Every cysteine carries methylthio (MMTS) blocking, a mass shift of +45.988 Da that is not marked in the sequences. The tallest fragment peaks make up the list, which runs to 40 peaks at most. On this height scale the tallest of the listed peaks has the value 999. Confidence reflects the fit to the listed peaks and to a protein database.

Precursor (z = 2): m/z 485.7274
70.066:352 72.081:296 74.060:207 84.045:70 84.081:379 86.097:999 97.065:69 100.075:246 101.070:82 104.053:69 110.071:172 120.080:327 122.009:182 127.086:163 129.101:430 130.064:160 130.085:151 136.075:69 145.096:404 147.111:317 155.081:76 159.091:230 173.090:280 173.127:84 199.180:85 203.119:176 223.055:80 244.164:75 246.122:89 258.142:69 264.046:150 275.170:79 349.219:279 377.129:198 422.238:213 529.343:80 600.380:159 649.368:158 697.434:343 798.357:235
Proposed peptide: ATCNLFQK
Confidence in the match: confident, 99%
Formula: C41H67N11O12S2; Monoisotopic mass: 969.4412 Da; Cleavages seen: 5 of 7; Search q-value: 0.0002; Source protein: Vacuolar-sorting protein BRO1 (BRO1, P48582); Residues: 212-219; Organism: Saccharomyces cerevisiae
Fragment annotation:
* 74.060 = immonium T
* 84.045 = immonium Q-NH3
* 84.081 = immonium K-NH3
* 86.097 = immonium L/I
* 101.070 = immonium Q
* 120.080 = immonium F
* 129.101 = y1-H2O
* 130.085 = y1-NH3
* 145.096 = a2
* 147.111 = y1
* 155.081 = b2-H2O
* 173.090 = b2
* 258.142 = y2-NH3
* 275.170 = y2
* 377.129 = int. CNL
* 422.238 = y3
* 649.368 = y5
* 798.357 = y6

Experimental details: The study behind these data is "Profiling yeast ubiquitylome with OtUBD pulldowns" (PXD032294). The sample material stems from Saccharomyces cerevisiae. Conditions of this sample: material: whole cell lysate, affinity pulldown eluate; medium: YPD; time: mid-exponential phase. Proteins were cut into peptides with trypsin. The measurements were made on Q Exactive.